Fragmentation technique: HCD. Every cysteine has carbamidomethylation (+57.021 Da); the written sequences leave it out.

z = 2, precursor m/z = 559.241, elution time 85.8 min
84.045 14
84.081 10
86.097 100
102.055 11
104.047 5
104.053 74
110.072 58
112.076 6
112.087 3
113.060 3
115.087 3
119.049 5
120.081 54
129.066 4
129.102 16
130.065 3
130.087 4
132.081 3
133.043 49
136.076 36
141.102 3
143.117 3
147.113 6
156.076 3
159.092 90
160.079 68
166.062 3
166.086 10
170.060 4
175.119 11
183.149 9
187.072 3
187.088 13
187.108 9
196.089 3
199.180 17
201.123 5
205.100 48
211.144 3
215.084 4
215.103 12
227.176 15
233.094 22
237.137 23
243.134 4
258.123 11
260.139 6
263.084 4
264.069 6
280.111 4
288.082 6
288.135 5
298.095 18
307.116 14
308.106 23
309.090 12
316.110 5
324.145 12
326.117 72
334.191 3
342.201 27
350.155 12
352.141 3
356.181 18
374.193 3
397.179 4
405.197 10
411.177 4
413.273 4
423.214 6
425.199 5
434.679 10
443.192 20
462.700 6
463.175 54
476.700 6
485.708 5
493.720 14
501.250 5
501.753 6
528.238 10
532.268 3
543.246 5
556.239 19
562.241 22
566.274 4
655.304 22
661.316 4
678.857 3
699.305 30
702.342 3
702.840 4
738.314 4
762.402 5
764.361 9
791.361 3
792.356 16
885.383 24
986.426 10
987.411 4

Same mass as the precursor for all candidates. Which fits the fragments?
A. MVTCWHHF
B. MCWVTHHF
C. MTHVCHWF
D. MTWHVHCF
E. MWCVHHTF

Candidate D, MTWHVHCF. Ion matches (b and y): 4 for A, 4 for B, 7 for C, 15 for D and 4 for E.

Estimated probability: 99%
Labelled peaks:
- 104.053: immonium M
- 110.072: immonium H
- 120.081: immonium F
- 133.043: immonium C(cam)
- 159.092: immonium W
- 166.086: y1+
- 205.100: a2+
- 215.084: b2-H2O+
- 233.094: b2+
- 237.137: int(HV)
- 260.139: int(TW-CO)
- 288.135: int(TW)
- 298.095: int(HC)
- 308.106: y2-H2O+
- 324.145: int(WH)
- 326.117: y2+
- 350.155: y5++
- 374.193: int(HVH)
- 423.214: int(WHV)
- 443.192: y6++
- 463.175: y3+
- 476.700: b7++
- 493.720: y7++
- 528.238: a4+
- 556.239: b4+
- 562.241: y4+
- 655.304: b5+
- 699.305: y5+
- 764.361: a6+
- 792.356: b6+
- 885.383: y6+
- 986.426: y7+